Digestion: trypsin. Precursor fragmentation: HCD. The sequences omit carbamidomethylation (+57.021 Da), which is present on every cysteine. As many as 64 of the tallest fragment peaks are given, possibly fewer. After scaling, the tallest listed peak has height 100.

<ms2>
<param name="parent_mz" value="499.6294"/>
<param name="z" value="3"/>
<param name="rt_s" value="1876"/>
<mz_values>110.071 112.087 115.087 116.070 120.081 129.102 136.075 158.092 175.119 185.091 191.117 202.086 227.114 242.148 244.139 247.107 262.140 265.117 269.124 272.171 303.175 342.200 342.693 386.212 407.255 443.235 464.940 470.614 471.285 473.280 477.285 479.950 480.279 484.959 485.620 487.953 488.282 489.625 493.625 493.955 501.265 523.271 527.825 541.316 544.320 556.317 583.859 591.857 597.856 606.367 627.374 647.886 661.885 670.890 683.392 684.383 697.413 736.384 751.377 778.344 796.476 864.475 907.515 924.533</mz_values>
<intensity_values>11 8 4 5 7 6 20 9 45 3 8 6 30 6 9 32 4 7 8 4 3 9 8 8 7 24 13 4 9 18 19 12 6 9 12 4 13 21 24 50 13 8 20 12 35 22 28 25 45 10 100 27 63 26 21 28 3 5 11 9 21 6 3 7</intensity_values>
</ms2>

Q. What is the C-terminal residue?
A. Arginine, symbol R.

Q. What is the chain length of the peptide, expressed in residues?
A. Number of residues: 13.

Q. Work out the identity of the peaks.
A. 627.374 -> y11^2, 661.885 -> b12^2, 493.955 -> p-NH3^3, 175.119 -> y1, 597.856 -> b11^2, 544.320 -> y5, 227.114 -> b2-NH3, 684.383 -> b6, 591.857 -> y10^2, 443.235 -> b4, 493.625 -> p-H2O^3, 556.317 -> b5, 796.476 -> y7-NH3, 683.392 -> y6-NH3, 527.825 -> y9^2, 477.285 -> b8^2, 473.280 -> y4, 541.316 -> b10^2, 244.139 -> b2, 158.092 -> b3^2, 342.200 -> y6-NH3^2, 471.285 -> y8^2, 112.087 -> immonium R-NH3, 342.693 -> b6^2, 924.533 -> y8-NH3, 407.255 -> y7^2, 242.148 -> internal-QL, 303.175 -> y2

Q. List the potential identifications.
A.
1. SRAQLQLRAGLQR, very high, 99%

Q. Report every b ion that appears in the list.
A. b2, b3, b4, b5, b6, b8, b10, b11 and b12.

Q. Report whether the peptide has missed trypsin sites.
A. The sequence shows 2: after R2 and R8.

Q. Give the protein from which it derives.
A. Transmembrane protein 171 (TMEM171, Q8WVE6), residues 79 to 91.